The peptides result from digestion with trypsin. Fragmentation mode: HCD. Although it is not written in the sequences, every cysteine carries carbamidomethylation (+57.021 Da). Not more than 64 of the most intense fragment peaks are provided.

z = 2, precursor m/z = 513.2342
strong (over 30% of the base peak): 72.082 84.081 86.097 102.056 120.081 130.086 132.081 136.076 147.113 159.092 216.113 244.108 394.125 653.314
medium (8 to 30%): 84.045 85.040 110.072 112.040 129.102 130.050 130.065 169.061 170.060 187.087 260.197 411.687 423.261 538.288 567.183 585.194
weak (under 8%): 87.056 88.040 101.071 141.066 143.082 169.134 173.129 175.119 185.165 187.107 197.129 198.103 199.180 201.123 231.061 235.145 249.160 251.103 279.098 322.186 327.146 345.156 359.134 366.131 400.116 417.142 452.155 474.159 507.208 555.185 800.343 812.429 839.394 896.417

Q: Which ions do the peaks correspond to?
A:
| m/z | ion |
|---|---|
| 84.08 | imm K-NH3 |
| 86.10 | imm L/I |
| 88.04 | imm D |
| 102.06 | a1 |
| 129.10 | y1-H2O |
| 130.05 | b1 |
| 130.09 | y1-NH3 |
| 136.08 | imm Y |
| 147.11 | y1 |
| 159.09 | imm W |
| 169.06 | b2-H2O |
| 216.11 | internal-GW-CO |
| 231.06 | internal-DD |
| 244.11 | internal-GW |
| 251.10 | internal-DY-CO |
| 260.20 | y2 |
| 279.10 | internal-DY |
| 345.16 | a3 |
| 359.13 | internal-GWD |
| 394.13 | internal-DDY |
| 411.69 | y6-NH3++ |
| 417.14 | internal-WDD |
| 423.26 | y3 |
| 474.16 | internal-GWDD |
| 507.21 | internal-DDYI |
| 538.29 | y4 |
| 585.19 | b5-H2O |
| 653.31 | y5 |
| 839.39 | y6 |
| 896.42 | y7 |

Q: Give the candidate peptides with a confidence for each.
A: (+42.01)-SGWDDYIK
How sure: near certain
Not ruled out: n/a

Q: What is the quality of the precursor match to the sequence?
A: The calculated m/z comes out at 513.2324, for an error of +3.6 ppm.

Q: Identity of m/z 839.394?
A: Identity of m/z 839.394: y6 - the last 6 residues (WDDYIK), charge 1+.

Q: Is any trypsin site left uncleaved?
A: It has none.

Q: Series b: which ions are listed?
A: b1.